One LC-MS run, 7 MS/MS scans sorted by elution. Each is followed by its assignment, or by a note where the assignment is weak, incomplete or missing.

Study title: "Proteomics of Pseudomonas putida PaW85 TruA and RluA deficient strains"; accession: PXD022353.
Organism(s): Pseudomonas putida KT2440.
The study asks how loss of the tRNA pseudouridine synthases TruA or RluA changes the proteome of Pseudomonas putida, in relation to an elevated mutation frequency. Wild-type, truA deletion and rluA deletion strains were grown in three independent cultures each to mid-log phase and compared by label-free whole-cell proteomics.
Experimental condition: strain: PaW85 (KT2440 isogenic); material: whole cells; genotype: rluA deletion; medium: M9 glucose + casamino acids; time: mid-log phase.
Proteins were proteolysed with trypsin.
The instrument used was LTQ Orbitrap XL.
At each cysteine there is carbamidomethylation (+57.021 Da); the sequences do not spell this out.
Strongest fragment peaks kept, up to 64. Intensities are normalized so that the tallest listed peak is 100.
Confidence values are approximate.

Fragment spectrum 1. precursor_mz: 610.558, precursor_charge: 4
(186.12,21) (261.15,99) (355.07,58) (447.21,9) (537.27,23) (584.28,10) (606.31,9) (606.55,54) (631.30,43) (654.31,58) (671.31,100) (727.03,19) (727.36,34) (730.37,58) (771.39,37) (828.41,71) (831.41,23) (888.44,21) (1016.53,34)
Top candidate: SRVCQVTGKGPVTGNNISHAN(deam)NK - 0.90; else SRVCQVTGKGPVTGNNISHANN(deam)K - 0.05
The site of the modification is ambiguous.
Taxon: Pseudomonas putida
Identified fragments, taking the likeliest candidate:
(186.12,21)[GK internal] (261.15,99)[y2+] (355.07,58)[n/a] (447.21,9)[y4+] (537.27,23)[b10++] (584.28,10)[y5+] (606.31,9)[p-NH3++++] (606.55,54)[n/a] (631.30,43)[b5+] (654.31,58)[n/a] (671.31,100)[y6+] (727.03,19)[b21+++] (727.36,34)[b21+++ 13C] (730.37,58)[b6+] (771.39,37)[b15++] (828.41,71)[b16++] (831.41,23)[b7+] (888.44,21)[b8+] (1016.53,34)[b9+]

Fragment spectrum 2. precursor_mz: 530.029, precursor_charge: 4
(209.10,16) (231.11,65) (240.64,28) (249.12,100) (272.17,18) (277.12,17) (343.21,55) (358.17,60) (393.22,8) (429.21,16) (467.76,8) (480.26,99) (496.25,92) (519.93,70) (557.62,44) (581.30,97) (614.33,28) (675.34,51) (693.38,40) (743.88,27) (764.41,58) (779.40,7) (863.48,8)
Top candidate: EFVALAHGDDKAVANVHAPR - 0.99
Taxon: Pseudomonas putida
Identified fragments:
(209.10,16)[AH internal] (231.11,65)[n/a] (240.64,28)[y4++] (249.12,100)[a2+] (272.17,18)[y2+] (277.12,17)[b2+] (343.21,55)[y3+] (358.17,60)[b3-H2O+] (393.22,8)[y11+++] (429.21,16)[b4-H2O+] (467.76,8)[y9++] (480.26,99)[y4+] (496.25,92)[y14+++] (519.93,70)[y15+++] (557.62,44)[y16+++] (581.30,97)[y17+++] (614.33,28)[y18+++] (675.34,51)[y13++] (693.38,40)[y6+] (743.88,27)[y14++] (764.41,58)[y7+] (779.40,7)[y15++] (863.48,8)[y8+]

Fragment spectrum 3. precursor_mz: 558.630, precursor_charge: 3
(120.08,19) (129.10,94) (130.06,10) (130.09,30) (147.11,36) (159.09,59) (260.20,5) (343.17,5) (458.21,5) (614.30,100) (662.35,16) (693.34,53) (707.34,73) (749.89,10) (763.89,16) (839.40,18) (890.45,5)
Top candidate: RADEATRDVVNWLK isolated at M+1 - 0.90
Taxon: Pseudomonas putida
Identified fragments:
(120.08,19)[n/a] (129.10,94)[y1-H2O+] (130.06,10)[n/a] (130.09,30)[y1-NH3+] (147.11,36)[y1+] (159.09,59)[Imm-W] (260.20,5)[y2+] (343.17,5)[b3+] (458.21,5)[b8++] (614.30,100)[b11++] (662.35,16)[n/a] (693.34,53)[n/a] (707.34,73)[b12++] (749.89,10)[y13-H2O++] (763.89,16)[b13++] (839.40,18)[n/a] (890.45,5)[n/a]

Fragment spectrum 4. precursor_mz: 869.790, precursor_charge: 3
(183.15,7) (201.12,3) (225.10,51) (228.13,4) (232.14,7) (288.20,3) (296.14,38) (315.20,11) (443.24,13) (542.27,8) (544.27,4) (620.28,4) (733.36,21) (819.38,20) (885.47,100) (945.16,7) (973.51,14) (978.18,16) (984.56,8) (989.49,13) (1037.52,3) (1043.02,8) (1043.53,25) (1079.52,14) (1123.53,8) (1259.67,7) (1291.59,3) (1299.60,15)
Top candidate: LEGPFPACLQDAPLLVPGQETVVR isolated at M+1 - 0.60
Identified fragments:
(183.15,7)[n/a] (201.12,3)[n/a] (225.10,51)[n/a] (228.13,4)[n/a] (232.14,7)[n/a] (288.20,3)[n/a] (296.14,38)[n/a] (315.20,11)[n/a] (443.24,13)[y8++] (542.27,8)[n/a] (544.27,4)[b5+] (620.28,4)[n/a] (733.36,21)[n/a] (819.38,20)[n/a] (885.47,100)[y8+] (945.16,7)[n/a] (973.51,14)[n/a] (978.18,16)[n/a] (984.56,8)[n/a] (989.49,13)[n/a] (1037.52,3)[n/a] (1043.02,8)[n/a] (1043.53,25)[n/a] (1079.52,14)[n/a] (1123.53,8)[n/a] (1259.67,7)[n/a] (1291.59,3)[n/a] (1299.60,15)[b12+]

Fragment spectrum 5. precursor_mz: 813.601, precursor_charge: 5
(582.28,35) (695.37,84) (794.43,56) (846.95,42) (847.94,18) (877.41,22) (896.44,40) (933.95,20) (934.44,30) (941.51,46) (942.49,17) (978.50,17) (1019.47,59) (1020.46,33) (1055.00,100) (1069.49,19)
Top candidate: HGHLVVDEIYHGLTYGMDAPSVLEVDDSAFVLNSFSK isolated at M+2 - 0.60
Identified fragments:
(582.28,35)[y5+] (695.37,84)[y6+] (794.43,56)[y7+] (846.95,42)[n/a] (847.94,18)[n/a] (877.41,22)[n/a] (896.44,40)[b16++] (933.95,20)[n/a] (934.44,30)[n/a] (941.51,46)[y8+] (942.49,17)[n/a] (978.50,17)[n/a] (1019.47,59)[b18++] (1020.46,33)[n/a] (1055.00,100)[b19++] (1069.49,19)[n/a]

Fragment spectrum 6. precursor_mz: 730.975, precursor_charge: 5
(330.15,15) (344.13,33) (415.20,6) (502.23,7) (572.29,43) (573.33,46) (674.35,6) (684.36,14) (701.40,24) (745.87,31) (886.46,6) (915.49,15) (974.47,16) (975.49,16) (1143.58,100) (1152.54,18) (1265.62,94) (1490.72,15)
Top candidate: LLADCEAHIELPQPLITPYSMLPMDVQGALANK isolated at M+2 - 0.60
Identified fragments:
(330.15,15)[n/a] (344.13,33)[PMD internal] (415.20,6)[n/a] (502.23,7)[n/a] (572.29,43)[y11++] (573.33,46)[y6+] (674.35,6)[n/a] (684.36,14)[y7-NH3+] (701.40,24)[y7+] (745.87,31)[b13++] (886.46,6)[n/a] (915.49,15)[y9+] (974.47,16)[n/a] (975.49,16)[n/a] (1143.58,100)[y11+] (1152.54,18)[b10+] (1265.62,94)[b11+] (1490.72,15)[b13+]

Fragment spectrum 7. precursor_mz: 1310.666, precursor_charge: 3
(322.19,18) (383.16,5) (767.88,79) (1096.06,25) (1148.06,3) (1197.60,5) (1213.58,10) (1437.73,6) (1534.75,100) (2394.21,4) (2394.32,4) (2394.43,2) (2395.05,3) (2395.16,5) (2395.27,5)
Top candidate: SVGLLGNVEGEVRPQPFVEDTAVPPEQLADYIADFR isolated at M+2 - 0.60
Identified fragments:
(322.19,18)[y2+] (383.16,5)[n/a] (767.88,79)[y13++] (1096.06,25)[n/a] (1148.06,3)[b22++] (1197.60,5)[b23++] (1213.58,10)[n/a] (1437.73,6)[y12+] (1534.75,100)[y13+] (2394.21,4)[b23+] (2394.32,4)[n/a] (2394.43,2)[n/a] (2395.05,3)[n/a] (2395.16,5)[n/a] (2395.27,5)[n/a]